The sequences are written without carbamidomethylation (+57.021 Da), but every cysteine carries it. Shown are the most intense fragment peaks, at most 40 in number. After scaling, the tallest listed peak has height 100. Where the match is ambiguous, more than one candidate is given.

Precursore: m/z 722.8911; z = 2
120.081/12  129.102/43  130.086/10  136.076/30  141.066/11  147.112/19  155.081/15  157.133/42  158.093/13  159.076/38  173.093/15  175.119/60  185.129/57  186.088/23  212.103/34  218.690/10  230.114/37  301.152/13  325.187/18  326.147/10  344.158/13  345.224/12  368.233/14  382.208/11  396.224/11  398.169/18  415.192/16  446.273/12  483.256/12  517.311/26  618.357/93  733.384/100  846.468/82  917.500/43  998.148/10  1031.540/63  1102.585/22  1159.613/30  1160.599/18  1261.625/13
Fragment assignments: y1+ 175.12, y3+ 345.22, y4+ 446.27, y5+ 517.31, y6+ 618.36, y7+ 733.38, y8+ 846.47, y9+ 917.50, y10+ 1031.54, y11+ 1102.59, y12+ 1159.61, b2+ 185.13, y1-NH3+ 158.09, b4-H2O+ 325.19, b5-H2O+ 396.22, a2+ 157.13, internal TG-H2O 141.07, internal AT-H2O 155.08, internal TG 159.08, internal AT 173.09, internal AN 186.09, internal ATG-H2O 212.10, internal ATG 230.11, internal ATGA 301.15, internal TGAN 344.16
Candidates:
1) LATGANALDTATAVR (prob. 0.99)
Chemical formula: C60H105N19O22; Monoisotopic mass: 1443.7682 Da; Explained intensity: 78%; From protein: Efflux pump membrane transporter (acrB, B4EU69); Protein positions: 293-307; Taxon: Proteus mirabilis; Order taken from the database: L1-A2, A13-V14

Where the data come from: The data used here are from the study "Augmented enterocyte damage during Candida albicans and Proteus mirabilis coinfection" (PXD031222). The study covers Candida albicans and Proteus mirabilis HI4320. The sample: strain: HI4320; medium: KBM cell culture medium; treatment: none (unconditioned medium); time: 5 h. Cleaved with trypsin. Spectra from Q Exactive HF.